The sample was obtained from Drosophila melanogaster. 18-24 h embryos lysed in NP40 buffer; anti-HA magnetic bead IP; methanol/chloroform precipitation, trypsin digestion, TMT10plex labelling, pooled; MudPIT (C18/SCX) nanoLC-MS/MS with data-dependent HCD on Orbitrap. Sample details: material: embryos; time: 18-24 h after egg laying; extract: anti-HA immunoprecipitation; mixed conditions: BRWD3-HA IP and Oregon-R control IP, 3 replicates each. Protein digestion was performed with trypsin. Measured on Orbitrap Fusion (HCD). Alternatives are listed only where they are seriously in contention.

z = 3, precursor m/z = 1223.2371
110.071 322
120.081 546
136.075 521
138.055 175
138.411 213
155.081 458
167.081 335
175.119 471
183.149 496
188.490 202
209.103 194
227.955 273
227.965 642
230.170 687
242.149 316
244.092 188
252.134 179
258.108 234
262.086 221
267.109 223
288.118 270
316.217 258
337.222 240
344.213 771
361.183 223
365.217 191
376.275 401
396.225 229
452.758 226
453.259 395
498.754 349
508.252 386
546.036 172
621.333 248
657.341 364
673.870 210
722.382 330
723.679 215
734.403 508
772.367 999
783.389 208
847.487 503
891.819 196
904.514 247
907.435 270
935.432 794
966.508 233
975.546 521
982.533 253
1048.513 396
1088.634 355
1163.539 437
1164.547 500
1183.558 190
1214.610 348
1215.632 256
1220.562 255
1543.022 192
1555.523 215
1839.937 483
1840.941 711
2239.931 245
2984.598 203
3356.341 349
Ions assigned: imm. F at 120.081; imm. Y at 136.075; y(1)+ at 175.119; whole tag at 230.170; PGP internal at 252.134; a(1)+ at 316.217; b(1)+ at 344.213; y(3)+ at 361.183; PGPI internal at 365.217; y(4)+ at 508.252; y(5)+ at 621.333; b(4)+ at 657.341; y(6)+ at 722.382; b(5)+ at 772.367; a(6)+ at 907.435; b(6)+ at 935.432; y(8)+ at 982.533; b(7)+ at 1048.513; b(8)+ at 1163.539; b(8)+ isotope at 1164.547; b(9)+ at 1220.562; y(16)+ at 1839.937; y(16)+ isotope at 1840.941
Top hit: [TMT6plex]-NPTDDYLDGM[Oxidation]M[Oxidation]NEAPGPINFTMFLTLFGER
Estimated confidence: 98%
Alternatives: nothing close
Mods: a TMT 6/10/11-plex tag on the N-terminus, oxidation on M10 and oxidation on M11
Monoisotopic mass: 3666.6883 Da
Precursor error: +0.3 ppm
Matched intensity: 46%
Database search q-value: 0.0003
Species: Drosophila melanogaster
Neutral mass: 3666.689 Da
Residues the ladder does not order: P2-D4, M10-A14, P15-M22, F23-L24, G28-E29